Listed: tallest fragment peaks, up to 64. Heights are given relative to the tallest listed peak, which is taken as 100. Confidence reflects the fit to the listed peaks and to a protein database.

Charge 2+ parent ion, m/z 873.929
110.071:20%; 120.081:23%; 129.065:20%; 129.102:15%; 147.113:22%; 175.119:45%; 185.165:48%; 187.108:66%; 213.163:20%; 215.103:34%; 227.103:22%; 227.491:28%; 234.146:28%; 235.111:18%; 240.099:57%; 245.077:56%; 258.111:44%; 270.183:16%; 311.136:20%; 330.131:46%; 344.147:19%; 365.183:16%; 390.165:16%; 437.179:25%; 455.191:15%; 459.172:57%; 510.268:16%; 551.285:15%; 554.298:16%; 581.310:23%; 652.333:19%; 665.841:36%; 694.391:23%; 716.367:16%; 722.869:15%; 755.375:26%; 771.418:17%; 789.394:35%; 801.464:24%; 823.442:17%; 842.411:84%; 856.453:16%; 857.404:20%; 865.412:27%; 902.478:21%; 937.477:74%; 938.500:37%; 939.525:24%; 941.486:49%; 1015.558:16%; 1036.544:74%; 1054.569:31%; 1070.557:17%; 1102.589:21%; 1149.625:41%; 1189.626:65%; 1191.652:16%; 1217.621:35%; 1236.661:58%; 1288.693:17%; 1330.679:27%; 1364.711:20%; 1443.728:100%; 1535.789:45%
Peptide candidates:
* DVDEVSSLLHTSVMSK, very strong, 99%
Modifications: none; Elemental formula: C73H123N19O28S; Intensity explained: 28%; Stretches of unproven order: D1-V2, S12-V13
Peaks accounted for: {"110.071": "imm(H)", "129.102": "y1-H2O", "147.113": "y1", "187.108": "a2", "215.103": "b2", "234.146": "y2", "330.131": "b3", "344.147": "int(VDE)", "365.183": "y3", "459.172": "b4", "551.285": "y5", "652.333": "y6", "789.394": "y7", "865.412": "precursor-NH3 2+", "902.478": "y8", "1015.558": "y9", "1102.589": "y10", "1189.626": "y11", "1288.693": "y12"}
Another precursor seems to contribute: EQASGIVSFEQPEYLVSSGEHVAR (3+, m/z 873.76): y1 175.119, b2 258.111, y7 755.375, y8 842.411, y9 941.486, y10 1054.569, y11 1217.621, y13 1443.728

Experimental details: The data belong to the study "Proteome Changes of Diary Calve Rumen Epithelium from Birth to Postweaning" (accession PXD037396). The sample derives from Bos taurus. Conditions of this sample: strain: Holstein; material: rumen epithelium. enzyme=trypsin. Note that the data were acquired on Q Exactive HF with HCD fragmentation.